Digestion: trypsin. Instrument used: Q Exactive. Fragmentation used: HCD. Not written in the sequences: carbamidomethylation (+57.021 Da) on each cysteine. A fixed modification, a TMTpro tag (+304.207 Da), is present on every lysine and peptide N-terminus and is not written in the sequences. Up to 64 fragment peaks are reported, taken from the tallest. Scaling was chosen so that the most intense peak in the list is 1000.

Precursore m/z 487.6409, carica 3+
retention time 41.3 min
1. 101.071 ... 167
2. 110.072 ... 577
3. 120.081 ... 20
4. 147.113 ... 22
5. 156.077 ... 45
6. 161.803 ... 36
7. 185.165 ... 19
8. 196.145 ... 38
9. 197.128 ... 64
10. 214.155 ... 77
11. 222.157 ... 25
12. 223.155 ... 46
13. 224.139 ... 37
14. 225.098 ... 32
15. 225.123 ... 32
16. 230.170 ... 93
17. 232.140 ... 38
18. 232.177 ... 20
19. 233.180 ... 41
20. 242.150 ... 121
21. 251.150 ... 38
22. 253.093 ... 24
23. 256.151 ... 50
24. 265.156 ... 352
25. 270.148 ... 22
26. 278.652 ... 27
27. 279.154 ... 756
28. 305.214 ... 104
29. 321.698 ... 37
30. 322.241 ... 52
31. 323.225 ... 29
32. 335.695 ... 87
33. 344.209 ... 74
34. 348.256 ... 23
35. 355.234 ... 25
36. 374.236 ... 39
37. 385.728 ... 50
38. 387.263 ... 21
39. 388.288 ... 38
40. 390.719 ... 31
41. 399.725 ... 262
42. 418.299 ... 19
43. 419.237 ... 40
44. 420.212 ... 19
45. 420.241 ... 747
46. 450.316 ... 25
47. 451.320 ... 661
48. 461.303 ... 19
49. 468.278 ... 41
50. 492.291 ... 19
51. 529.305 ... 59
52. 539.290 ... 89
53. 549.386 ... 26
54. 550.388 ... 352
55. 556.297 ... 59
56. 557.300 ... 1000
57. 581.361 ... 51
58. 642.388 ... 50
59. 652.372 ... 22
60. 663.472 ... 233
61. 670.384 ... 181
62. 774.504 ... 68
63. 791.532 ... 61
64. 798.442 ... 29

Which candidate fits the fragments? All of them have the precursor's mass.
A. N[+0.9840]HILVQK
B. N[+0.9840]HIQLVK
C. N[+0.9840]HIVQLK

It is B, N[+0.9840]HIQLVK. How many b and y ions does each candidate match? 7 for A, 11 for B and 7 for C.

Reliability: 0.99
Fragment ions: Imm-Q = 101.071 | Imm-H = 110.072 | internal IQ-CO = 214.155 | internal HI-CO = 223.155 | internal IQ = 242.150 | internal HI = 251.150 | b2-H2O++ = 270.148 | b2++ = 279.154 | intact tag = 305.214 | b3++ = 335.695 | internal IQL = 355.234 | b4-H2O++ = 390.719 | b4++ = 399.725 | b1 = 420.241 | y1 = 451.320 | internal HIQL = 492.291 | a2 = 529.305 | b2-H2O = 539.290 | y2 = 550.388 | b2 = 557.300 | a3 = 642.388 | b3-H2O = 652.372 | y3 = 663.472 | b3 = 670.384 | y4-NH3 = 774.504 | y4 = 791.532 | b4 = 798.442